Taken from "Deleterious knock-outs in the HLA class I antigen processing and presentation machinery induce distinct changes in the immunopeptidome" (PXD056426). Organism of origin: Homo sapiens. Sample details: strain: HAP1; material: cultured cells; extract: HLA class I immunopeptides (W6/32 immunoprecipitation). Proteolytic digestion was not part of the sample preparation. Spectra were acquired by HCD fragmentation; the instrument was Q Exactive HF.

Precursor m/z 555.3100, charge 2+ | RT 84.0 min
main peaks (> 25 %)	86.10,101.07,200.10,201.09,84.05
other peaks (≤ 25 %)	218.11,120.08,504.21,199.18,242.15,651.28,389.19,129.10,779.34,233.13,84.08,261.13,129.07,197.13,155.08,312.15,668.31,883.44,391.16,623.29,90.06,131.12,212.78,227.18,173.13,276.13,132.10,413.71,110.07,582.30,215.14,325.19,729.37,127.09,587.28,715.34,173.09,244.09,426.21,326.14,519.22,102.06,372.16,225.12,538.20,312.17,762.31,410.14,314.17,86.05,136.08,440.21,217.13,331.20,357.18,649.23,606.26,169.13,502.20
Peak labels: y3 = 312.17 | y4 = 426.21 | y6 = 582.30 | y7 = 729.37 | y8++ = 413.71 | y9 = 883.44 | b2 = 227.18 | a2 = 199.18 | L/I immonium = 86.10 | H immonium = 110.07 | F immonium = 120.08
Best hit: ILGPFGVNHGV (0.99)
Modifications: none | Molecular formula: C52H80N14O13 | Calculated monoisotopic mass: 1108.6029 Da | Error: +2.3 ppm | Matched intensity: 29% | Bonds covered: 6 of 10 | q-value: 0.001 | Source protein: Protein-L-isoaspartate O-methyltransferase domain-containing protein 2 (PCMTD2, Q9NV79) | Protein positions: 101-111 | Protein's organism: Homo sapiens | Measured neutral mass: 1108.605 Da | Order not shown by the fragments: G6-V7, H9-V11